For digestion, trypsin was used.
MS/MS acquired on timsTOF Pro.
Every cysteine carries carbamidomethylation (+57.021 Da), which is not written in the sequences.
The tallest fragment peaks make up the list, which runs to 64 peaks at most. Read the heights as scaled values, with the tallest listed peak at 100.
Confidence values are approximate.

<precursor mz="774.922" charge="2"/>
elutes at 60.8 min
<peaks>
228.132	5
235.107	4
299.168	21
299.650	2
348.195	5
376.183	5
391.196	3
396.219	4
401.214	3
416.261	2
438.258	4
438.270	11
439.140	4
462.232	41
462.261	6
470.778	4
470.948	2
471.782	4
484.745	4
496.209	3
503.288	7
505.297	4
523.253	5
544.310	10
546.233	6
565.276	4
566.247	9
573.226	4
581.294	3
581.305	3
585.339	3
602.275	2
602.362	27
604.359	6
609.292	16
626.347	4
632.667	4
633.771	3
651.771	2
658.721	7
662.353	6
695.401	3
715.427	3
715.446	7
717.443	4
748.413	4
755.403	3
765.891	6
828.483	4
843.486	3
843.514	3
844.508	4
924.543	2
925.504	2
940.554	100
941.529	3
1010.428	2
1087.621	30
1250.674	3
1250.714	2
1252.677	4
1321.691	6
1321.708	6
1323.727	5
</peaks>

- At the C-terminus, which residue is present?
  Arginine, i.e. R.

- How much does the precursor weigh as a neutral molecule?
  1547.829 Da, which is the difference m/z − 1.00728 multiplied by 2.

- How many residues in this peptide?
  It contains 14 residues.

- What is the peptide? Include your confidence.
  #1 NIAYFPQIVSVAAR (firm)

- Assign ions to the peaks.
  940.554 is y9+, 462.232 is b4+, 1087.621 is y10+, 602.362 is y6+, 299.168 is b3+, 609.292 is b5+, 438.270 is internal PQIV, 544.310 is y10++, 503.288 is y5+, 715.446 is y7+, 1321.708 is y12+, 462.261 is y9-NH3++, 228.132 is b2+, 235.107 is internal AY, 470.778 is y9++, 581.305 is a5+, 1250.674 is y11+, 585.339 is y6-NH3+, 843.514 is y8+, 416.261 is y4+

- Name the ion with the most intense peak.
  m/z 940.554 is identified as y9+, representing the last 9 residues (PQIVSVAAR), charge 1+.

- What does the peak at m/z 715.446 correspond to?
  You are looking at y7+ at m/z 715.446, which corresponds to the last 7 residues (IVSVAAR), charge 1+.

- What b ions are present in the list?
  b2, b3, b4 and b5.

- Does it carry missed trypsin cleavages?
  Count: 0.